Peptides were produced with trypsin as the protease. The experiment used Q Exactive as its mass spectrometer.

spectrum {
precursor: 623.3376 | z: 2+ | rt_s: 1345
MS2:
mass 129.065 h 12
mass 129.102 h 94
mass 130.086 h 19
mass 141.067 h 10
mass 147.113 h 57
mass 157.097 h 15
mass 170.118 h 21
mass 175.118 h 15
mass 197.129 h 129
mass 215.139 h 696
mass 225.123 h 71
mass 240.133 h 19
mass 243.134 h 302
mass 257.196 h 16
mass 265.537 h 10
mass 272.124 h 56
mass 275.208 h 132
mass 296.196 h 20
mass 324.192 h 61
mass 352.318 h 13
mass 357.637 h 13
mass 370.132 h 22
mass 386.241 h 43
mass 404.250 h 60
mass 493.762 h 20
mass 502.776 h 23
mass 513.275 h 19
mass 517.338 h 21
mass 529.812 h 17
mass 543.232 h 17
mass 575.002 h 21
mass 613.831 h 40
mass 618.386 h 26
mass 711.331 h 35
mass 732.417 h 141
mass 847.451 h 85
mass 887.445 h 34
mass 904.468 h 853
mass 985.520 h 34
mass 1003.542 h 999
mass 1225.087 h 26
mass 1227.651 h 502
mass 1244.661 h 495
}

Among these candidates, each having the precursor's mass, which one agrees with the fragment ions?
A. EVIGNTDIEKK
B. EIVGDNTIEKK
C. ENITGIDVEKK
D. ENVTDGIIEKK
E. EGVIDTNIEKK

B

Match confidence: 99%
Ions assigned:
y9: 1003.542
y8: 904.468
a2: 215.139
b2: 243.134
y6: 732.417
y2: 275.208
y1-18: 129.102
y7: 847.451
b2-18: 225.123
b3-18: 324.192
y3: 404.250
y1: 147.113
int(VGD): 272.124
y3-18: 386.241
b7-18: 711.331
y8-17: 887.445
y5: 618.386
y4: 517.338
y9-17(2+): 493.762
y1-17: 130.086
y2-18: 257.196
int(VG): 157.097